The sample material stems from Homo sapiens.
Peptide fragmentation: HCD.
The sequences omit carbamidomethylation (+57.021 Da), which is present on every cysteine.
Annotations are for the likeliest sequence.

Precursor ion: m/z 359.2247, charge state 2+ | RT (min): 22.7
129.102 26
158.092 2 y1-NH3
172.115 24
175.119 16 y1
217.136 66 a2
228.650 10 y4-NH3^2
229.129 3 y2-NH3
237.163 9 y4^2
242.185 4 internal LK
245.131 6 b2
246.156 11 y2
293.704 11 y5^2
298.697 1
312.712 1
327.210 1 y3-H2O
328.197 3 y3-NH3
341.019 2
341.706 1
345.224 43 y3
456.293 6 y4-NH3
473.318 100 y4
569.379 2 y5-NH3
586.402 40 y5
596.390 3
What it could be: {"MLKVAR": "99%"}
Modifications: none; Elemental formula: C31H60N10O7S; Theoretical neutral mass: 716.4367 Da; Precursor mass error: -2.6 ppm; Backbone bonds with an ion: 5 of 5